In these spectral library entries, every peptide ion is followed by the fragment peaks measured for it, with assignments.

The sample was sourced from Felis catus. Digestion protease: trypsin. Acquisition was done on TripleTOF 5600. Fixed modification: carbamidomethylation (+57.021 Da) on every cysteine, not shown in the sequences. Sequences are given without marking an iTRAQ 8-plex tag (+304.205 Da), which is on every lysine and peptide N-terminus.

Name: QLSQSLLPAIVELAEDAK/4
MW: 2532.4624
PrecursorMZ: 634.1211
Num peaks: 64
141.104 17 internal PA-CO
143.103 7
145.109 8
153.110 9
169.098 65 internal PA
201.124 8 internal LS
201.183 21
203.179 9
205.191 9
215.141 8
219.193 16
221.196 7
223.204 10
229.120 10 internal VE
254.190 11
282.182 44 internal LPA
285.127 7
305.204 8
305.216 9
342.208 7
418.287 7
433.266 100 b1
451.295 7
451.314 32 y1
510.277 6
510.298 14
522.345 24
522.364 19 y2
546.327 6
546.360 40 b2
595.377 8
615.374 21 b3-H2O
623.370 7
637.382 11 y3
650.402 7
694.425 6
743.424 9 b4-H2O
748.405 6 y4-H2O
761.417 9
761.449 14 b4
761.470 7
766.415 8 y4
766.441 7
818.482 6
830.454 32
830.459 13
830.473 30 b5-H2O
830.506 10
837.461 9 y5
848.468 26 b5
848.494 17
848.531 7
933.568 10 a6
943.539 18 b6-H2O
943.574 11
961.531 16
961.564 23 b6
961.597 11
1056.628 9 b7-H2O
1074.593 7
1074.631 22
1074.652 11 b7
1074.694 7
1178.677 7 y8
Probability correct: 99%

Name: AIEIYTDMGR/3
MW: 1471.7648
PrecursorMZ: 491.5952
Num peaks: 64
102.053 6 imm E
112.086 3 imm R-NH3
136.075 44 imm Y
141.090 2
141.102 5
143.100 6
145.098 2
145.108 3
147.107 6
153.108 3
158.092 9 y1-NH3
171.075 2
172.107 3
175.118 15 y1
192.102 4
197.127 2
201.179 5
213.088 5
215.115 10 y2-NH3
215.143 4
217.079 4 internal TD
219.077 2
219.191 4
232.142 4 y2
237.123 3 internal YT-CO
243.132 2 internal IE
245.124 2
249.160 3
265.118 3 internal YT
304.226 6
305.210 8 whole tag
326.169 2
346.155 7 y3-NH3
348.254 6 a1
362.137 3
363.181 41 y3
375.247 12
376.247 100 b1
377.256 3
380.144 4 internal YTD
447.320 3
461.182 3 y4-NH3
461.335 6 a2
475.315 12
478.209 13 y4
488.335 4
489.331 29 b2
538.297 5
579.258 28 y5
590.384 8 a3
617.371 6
618.374 53 b3
622.379 5
653.323 5
724.294 4 y6-H2O
724.326 4
731.446 2 b4
731.476 3
742.317 31 y6
742.347 6
750.362 4
750.392 6
855.398 7 y7
855.434 3
Probability correct: 99%

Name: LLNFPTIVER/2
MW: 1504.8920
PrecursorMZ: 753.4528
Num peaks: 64
136.077 8
141.095 12
143.101 12
145.110 8
147.106 10
159.097 8
175.120 30 y1
201.182 35
203.187 10
219.189 20
304.227 13
305.207 15
386.203 9 y3-NH3
390.297 10 a1
418.290 59
418.314 8
434.252 13
437.393 8
451.312 21
531.373 14
550.385 14
606.330 10
645.397 13
645.428 18 b3
665.413 11
668.369 8
697.388 8 y6-NH3
705.421 13
714.417 24 y6
714.441 9
792.473 10
792.493 7 b4
820.428 12
820.451 9
828.486 13
861.487 21 y7
877.438 9
877.486 7
975.506 19
975.531 29 y8
975.563 15
1006.459 10
1006.504 37
1006.531 11
1007.482 9
1040.632 8
1088.565 14
1088.585 33
1088.611 45 y9
1088.638 41
1088.681 10
1098.589 11
1119.585 13
1119.615 16
1201.526 8
1201.645 23
1201.671 47
1201.708 100
1201.763 18
1218.657 10
1287.691 8
1287.737 15
1359.826 17
1361.812 9
Probability correct: 99%

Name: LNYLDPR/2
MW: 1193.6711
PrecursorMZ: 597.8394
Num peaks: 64
139.085 8
143.106 8
145.108 5
147.107 4
157.098 5
158.093 9 y1-NH3
159.091 5
160.092 3
175.119 32 y1
201.183 12
203.183 8
205.189 6
219.196 7
221.197 4
223.202 4
246.159 4
254.159 4 y2-H2O
255.145 8 y2-NH3
255.156 5
262.151 4
272.171 100 y2
304.231 4
305.204 9
305.224 3
390.296 4 a1
404.284 8
418.296 16 b1
419.259 4
448.230 6
451.315 14
451.330 3
461.293 4
516.282 3
519.305 4
532.320 5
532.340 7 b2
564.312 9
582.357 5
587.295 4
633.332 3
633.351 5
676.345 5
679.347 3
695.396 8 b3
790.479 3 b4-H2O
793.365 4
808.473 4 b4
888.514 4
890.445 11
890.488 7
890.524 3
890.563 5
892.422 4
892.446 8
892.471 8
892.509 5
906.472 5 b5-NH3
923.507 25 b5
923.552 7
1032.532 3
1034.538 4
1050.526 4
1194.660 22
1194.778 4
Probability correct: 99%